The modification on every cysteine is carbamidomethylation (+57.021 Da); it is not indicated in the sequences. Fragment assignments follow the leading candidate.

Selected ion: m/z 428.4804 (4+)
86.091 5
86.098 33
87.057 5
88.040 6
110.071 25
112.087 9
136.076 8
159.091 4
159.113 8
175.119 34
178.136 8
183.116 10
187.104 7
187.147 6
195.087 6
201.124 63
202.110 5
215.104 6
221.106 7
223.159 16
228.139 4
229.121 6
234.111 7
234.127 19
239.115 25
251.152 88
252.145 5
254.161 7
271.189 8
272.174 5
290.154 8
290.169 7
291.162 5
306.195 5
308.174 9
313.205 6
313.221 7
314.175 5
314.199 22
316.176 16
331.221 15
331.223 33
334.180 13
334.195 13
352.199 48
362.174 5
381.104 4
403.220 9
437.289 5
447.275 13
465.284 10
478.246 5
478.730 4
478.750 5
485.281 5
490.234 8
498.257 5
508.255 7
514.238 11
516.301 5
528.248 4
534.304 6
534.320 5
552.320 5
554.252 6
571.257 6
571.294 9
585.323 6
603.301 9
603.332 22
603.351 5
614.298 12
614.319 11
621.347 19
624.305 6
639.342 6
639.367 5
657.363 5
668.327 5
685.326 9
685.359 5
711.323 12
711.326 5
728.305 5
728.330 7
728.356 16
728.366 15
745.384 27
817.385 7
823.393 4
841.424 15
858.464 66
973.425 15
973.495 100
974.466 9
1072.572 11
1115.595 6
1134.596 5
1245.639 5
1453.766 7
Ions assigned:
175.12,y1 +R
331.22,y2 +R
316.18,y5²⁺ +GQD
745.38,y6 +N
858.46,y7 +L
973.50,y8 +D
1072.57,y9 +V
251.15,b2 +LH
352.20,b3 +T
465.28,b4 +L
552.32,b5 +S
639.34,b6 +S
314.20,y2-NH3
614.30,y5-NH3
728.36,y6-NH3
841.42,y7-NH3
478.25,y8-H2O²⁺
478.73,y8-NH3²⁺
571.29,y10-H2O²⁺
334.18,b3-H2O
447.28,b4-H2O
534.30,b5-H2O
621.35,b6-H2O
223.16,a2
437.29,a4
183.12,LS-H2O internal
201.12,LS internal
215.10,VD internal
221.11,HT-H2O internal
228.14,LN internal
229.12,DL internal
239.12,HT internal
86.10,L/I immonium
87.06,N immonium
88.04,D immonium
110.07,H immonium
112.09,R-NH3 immonium
478.75,y8-H2O²⁺ 13C
Matches: {"LHTLSSVDLNGQDRR": "confident"}
Mods: none | Mass error: +6.8 ppm | Backbone bonds with an ion: 11 of 14 | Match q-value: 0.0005 | Measured neutral mass: 1709.892 Da

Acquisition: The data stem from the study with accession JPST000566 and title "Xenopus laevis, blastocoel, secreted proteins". Sample species: Xenopus laevis. The enzyme used for digestion was trypsin.